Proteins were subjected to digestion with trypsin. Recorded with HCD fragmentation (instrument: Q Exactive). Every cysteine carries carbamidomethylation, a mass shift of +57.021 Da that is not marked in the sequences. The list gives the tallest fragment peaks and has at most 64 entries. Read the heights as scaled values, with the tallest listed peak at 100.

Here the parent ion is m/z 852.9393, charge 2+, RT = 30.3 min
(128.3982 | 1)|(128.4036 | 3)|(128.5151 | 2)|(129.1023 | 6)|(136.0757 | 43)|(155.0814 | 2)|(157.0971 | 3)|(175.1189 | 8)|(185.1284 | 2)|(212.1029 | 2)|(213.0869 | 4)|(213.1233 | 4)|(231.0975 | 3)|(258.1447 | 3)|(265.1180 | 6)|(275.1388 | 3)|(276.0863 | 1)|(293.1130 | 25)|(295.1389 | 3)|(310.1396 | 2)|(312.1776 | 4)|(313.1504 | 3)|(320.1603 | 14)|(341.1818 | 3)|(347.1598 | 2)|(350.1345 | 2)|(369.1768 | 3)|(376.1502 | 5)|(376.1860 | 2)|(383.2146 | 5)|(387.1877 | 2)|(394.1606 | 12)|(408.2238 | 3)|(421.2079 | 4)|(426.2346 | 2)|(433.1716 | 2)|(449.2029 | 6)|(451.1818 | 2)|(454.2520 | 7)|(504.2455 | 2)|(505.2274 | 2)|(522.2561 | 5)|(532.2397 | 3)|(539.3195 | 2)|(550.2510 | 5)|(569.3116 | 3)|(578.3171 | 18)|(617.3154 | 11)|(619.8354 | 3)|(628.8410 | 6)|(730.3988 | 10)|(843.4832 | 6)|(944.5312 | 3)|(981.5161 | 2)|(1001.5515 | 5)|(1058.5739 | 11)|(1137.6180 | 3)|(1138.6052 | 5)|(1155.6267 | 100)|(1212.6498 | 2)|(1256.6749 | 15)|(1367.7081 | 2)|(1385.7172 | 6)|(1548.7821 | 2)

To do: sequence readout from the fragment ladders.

The neutral mass calculated from the precursor m/z 852.9393 and charge 2+ is 1703.864 Da.

From a start of water plus a proton (19.018), the y ions read from the C-terminal end:
y1 175.1189: +156.1011 = R
y2 312.1776: +137.0587 = H
y3 383.2146: +71.0370 = A
y4 454.2520: +71.0374 = A
y5 617.3154: +163.0634 = Y
y6 730.3988: +113.0834 = L/I
y7 843.4832: +113.0844 = L/I
y8 944.5312: +101.0480 = T
y9 1001.5515: +57.0203 = G
y10 1058.5739: +57.0224 = G
y11 1155.6267: +97.0528 = P
y12 1256.6749: +101.0482 = T
y13 1385.7172: +129.0423 = E
y14 1548.7821: +163.0649 = Y
From the end of the y ladder to the whole peptide (MH+): 156.09 = a gap consistent with R, or G + V

With a proton (1.007) as the starting point, the b ladder from the N-terminus reads:
b? 157.0971: +156.0898 = a gap consistent with R, or G + V
b? 320.1603: +163.0632 = Y
b? 449.2029: +129.0426 = E
b? 550.2510: +101.0481 = T

Putting the steps together: [gap 156.0898]YETPGGTLLYAAHR. This is not a full sequence. I and L are not distinguished.

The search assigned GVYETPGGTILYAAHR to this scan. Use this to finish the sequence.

GV accounts for the 156.0898 gap (calc. 156.090).
Total: 1703.863 Da calculated, 1703.864 Da from the precursor.

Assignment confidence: 99%
Peak identities:
129.1023,a2
136.0757,imm Y
155.0814,int. PG
157.0971,b2
175.1189,y1
212.1029,int. PGG
213.0869,int. ET-H2O
231.0975,int. ET
265.1180,int. YE-CO
293.1130,int. YE
312.1776,y2
313.1504,int. TPGG
320.1603,b3
376.1502,int. YET-H2O
383.2146,y3
394.1606,int. YET
421.2079,a4
426.2346,int. PGGTI
449.2029,b4
454.2520,y4
522.2561,a5
532.2397,b5-H2O
539.3195,int. PGGTIL
550.2510,b5
569.3116,y11-H2O^2
578.3171,y11^2
617.3154,y5
619.8354,y12-H2O^2
628.8410,y12^2
730.3988,y6
843.4832,y7
944.5312,y8
1001.5515,y9
1058.5739,y10
1137.6180,y11-H2O
1138.6052,y11-NH3
1155.6267,y11
1256.6749,y12
1367.7081,y13-H2O
1385.7172,y13
1548.7821,y14